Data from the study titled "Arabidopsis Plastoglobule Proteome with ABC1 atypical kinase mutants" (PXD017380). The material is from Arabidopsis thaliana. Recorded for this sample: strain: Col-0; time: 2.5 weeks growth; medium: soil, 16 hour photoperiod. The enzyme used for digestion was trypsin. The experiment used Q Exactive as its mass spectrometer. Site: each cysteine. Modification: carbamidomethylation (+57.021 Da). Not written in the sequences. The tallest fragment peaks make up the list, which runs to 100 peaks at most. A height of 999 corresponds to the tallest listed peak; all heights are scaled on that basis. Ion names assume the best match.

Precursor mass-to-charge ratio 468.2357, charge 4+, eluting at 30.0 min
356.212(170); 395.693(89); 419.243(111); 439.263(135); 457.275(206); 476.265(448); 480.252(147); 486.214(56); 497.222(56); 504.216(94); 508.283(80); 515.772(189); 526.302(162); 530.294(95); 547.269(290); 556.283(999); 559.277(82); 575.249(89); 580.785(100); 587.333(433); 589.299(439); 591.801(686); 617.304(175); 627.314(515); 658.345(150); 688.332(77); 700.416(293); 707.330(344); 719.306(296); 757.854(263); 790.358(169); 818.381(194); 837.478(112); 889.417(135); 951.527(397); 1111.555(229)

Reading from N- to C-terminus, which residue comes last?
That is lysine (K).

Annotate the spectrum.
356.212 = b3; 419.243 = y7^2+; 439.263 = b4-18; 457.275 = b4; 476.265 = y9^2+; 504.216 = EITC internal; 556.283 = y10^2+; 587.333 = y5; 591.801 = y11^2+; 617.304 = b5; 627.314 = y12^2+; 688.332 = b6; 700.416 = y6; 707.330 = y13^2+; 757.854 = y14^2+; 837.478 = y7; 951.527 = y9; 1111.555 = y10

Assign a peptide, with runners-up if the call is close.
IEITCAACGGHLGHVFK
Reliability: 99%
Alternative assignments: nothing close

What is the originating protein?
Peptide methionine sulfoxide reductase B2, chloroplastic (MSRB2, Q9C5C8), residues 158 to 174; it is shared, with other genes numbering 3.

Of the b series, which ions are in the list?
b3, b4, b5 and b6.

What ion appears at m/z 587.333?
Peak at m/z 587.333, assigned y5: the last 5 residues (GHVFK), charge 1+.